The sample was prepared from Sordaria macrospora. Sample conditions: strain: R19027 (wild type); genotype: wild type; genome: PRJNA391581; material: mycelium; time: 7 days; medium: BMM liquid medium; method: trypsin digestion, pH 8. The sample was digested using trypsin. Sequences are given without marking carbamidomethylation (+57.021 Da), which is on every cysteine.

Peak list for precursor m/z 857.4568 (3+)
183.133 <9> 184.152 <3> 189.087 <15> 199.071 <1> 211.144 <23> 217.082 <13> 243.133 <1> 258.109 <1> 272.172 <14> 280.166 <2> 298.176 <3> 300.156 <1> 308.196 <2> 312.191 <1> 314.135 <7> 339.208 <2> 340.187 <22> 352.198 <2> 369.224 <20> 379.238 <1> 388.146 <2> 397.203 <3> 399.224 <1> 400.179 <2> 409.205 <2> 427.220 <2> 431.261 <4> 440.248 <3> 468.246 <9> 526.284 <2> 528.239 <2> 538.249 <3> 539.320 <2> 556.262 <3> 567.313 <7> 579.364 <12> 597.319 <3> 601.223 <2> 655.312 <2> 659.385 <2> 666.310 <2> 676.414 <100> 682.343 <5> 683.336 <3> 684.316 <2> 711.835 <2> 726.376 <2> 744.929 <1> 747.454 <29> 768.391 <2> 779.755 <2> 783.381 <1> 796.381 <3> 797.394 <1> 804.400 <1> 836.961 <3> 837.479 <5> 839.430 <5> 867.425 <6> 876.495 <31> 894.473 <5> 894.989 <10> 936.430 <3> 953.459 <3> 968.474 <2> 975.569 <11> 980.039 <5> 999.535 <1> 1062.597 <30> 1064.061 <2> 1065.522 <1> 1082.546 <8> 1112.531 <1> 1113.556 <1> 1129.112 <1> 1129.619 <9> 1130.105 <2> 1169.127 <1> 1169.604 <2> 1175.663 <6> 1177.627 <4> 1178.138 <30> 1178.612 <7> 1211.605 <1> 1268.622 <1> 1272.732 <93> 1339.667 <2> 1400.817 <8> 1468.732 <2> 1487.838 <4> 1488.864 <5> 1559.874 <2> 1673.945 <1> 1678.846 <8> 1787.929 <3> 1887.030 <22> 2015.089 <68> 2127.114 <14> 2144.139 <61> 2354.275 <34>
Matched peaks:
y2 +PR	272.172
y3 +P	369.224
y5 +PL	579.364
y6 +P	676.414
y7 +A	747.454
y8 +E	876.495
y9 +V	975.569
y10 +S	1062.597
y11 +I	1175.663
y12 +P	1272.732
y13 +K	1400.817
y14 +S	1487.838
y16(2+) +NA	836.961
y17(2+) +D	894.473
y18 +V	1887.030
y20 +GA	2015.089
y21 +E	2144.139
y22(2+) +L	1129.112
y23 +P	2354.275
y23(2+)	1177.627
b2 +SE	217.082
b3 +P	314.135
b4 +L	427.220
b5 +E	556.262
b7 +GA	684.316
b8 +V	783.381
y3-17	352.198
y6-17	659.385
y20-17(2+)	999.535
y21-17	2127.114
y21-17(2+)	1064.061
y23-17(2+)	1169.127
b2-18	199.071
b4-18	409.205
b5-18	538.249
b7-18	666.310
b17-17(2+)	839.430
a2	189.087
a4	399.224
int. PL	211.144
int. LE	243.133
int. EGA	258.109
int. PIS-18	280.166
int. PIS	298.176
int. LEG	300.156
int. PPL	308.196
int. EPL	340.187
int. DNAS	388.146
int. PLEGA	468.246
int. PISVE	526.284
int. PLEGAV	567.313
Peptide candidates:
1) SEPLEGAVDNASKPISVEAPPLPPR - firm
Formula: C113H184N30O38; Mass error: +3.8 ppm; Organism: Sordaria macrospora; Precursor neutral mass: 2569.349 Da; Order not shown by the fragments: S1-E2, G6-A7, N10-A11, P21-L22, P24-R25